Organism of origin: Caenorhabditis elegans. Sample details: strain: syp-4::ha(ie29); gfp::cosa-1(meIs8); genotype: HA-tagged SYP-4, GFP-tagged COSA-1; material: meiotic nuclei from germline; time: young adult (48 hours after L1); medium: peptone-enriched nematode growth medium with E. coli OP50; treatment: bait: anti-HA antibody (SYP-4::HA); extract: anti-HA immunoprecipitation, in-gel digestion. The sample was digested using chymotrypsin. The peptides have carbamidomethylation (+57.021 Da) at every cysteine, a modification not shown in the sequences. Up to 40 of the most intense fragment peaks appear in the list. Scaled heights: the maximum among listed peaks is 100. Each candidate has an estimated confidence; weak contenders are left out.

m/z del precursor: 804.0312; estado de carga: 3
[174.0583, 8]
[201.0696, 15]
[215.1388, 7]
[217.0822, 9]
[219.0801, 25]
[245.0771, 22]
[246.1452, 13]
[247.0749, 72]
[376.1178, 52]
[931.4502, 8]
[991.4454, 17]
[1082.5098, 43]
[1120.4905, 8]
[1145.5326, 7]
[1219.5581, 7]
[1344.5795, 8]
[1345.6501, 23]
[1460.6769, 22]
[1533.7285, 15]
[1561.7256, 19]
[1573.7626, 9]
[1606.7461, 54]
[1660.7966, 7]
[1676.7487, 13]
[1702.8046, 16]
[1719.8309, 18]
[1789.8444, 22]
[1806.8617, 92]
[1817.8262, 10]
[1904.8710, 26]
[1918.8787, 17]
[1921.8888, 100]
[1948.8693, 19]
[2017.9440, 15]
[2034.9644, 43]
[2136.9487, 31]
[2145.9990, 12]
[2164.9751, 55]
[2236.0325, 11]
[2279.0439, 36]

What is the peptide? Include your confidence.
  MDEIDSIGSSRVEGSRGGDSEVQ (99%)

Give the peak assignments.
y19+ 1921.8888, y18+ 1806.8617, b2+ 247.0749, y16+ 1606.7461, b3+ 376.1178, y21++ 1082.5098, y20+ 2034.9644, y22+ 2279.0439, y19-NH3+ 1904.8710, a2+ 219.0801, y18-NH3+ 1789.8444, internal DE 245.0771, b19+ 1948.8693, y10+ 991.4454, y17-NH3+ 1702.8046, y20-NH3+ 2017.9440, y2+ 246.1452, y21-H2O+ 2145.9990, internal SE 217.0822, y11+ 1120.4905, y12+ 1219.5581